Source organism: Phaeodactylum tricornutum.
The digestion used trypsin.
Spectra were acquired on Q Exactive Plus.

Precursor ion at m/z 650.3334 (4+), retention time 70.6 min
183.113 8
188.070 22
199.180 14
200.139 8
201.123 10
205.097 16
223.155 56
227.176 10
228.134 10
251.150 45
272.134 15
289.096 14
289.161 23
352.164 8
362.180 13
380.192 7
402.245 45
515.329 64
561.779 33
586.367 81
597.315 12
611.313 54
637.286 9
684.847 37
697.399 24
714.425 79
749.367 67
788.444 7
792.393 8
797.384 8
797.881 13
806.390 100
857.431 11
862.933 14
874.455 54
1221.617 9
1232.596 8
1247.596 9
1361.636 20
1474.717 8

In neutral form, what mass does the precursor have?
Taking the proton mass 1.00728 off the m/z and then multiplying by 4 gives 2597.304 Da.

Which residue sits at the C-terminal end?
R (arginine).

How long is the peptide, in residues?
21 residues in total.

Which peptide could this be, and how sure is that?
HIEQELTRDVFENLC(+57.02)QALINR
Probability correct: 99%

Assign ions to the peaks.
289.16 (y2), 402.25 (y3), 515.33 (y4), 586.37 (y5), 714.43 (y6), 874.46 (y7), 251.15 (b2), 380.19 (b3), 561.78 (b9++), 1221.62 (b10), 611.31 (b10++), 684.85 (b11++), 749.37 (b12++), 806.39 (b13++), 862.93 (b14++), 272.13 (y2-NH3), 697.40 (y6-NH3), 857.43 (y7-NH3), 362.18 (b3-H2O), 797.38 (b13-H2O++), 797.88 (b13-NH3++), 223.16 (a2), 199.18 (int. LI-CO), 200.14 (int. NL-CO), 227.18 (int. LI), 228.13 (int. NL), 289.10 (int. C(+57.02)Q)

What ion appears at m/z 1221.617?
Ion b10 is the peak at m/z 1221.617: the first 10 residues (HIEQELTRDV), charge 1+.

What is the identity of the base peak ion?
m/z 806.390 is labelled b13++, which refers to the first 13 residues (HIEQELTRDVFEN), charge 2+.

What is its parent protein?
Chaperone protein dnaK (dnaK, A0T0H7), residues 290 to 310.

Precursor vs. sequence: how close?
The m/z calculates to 650.3328, so the error is +1.0 ppm.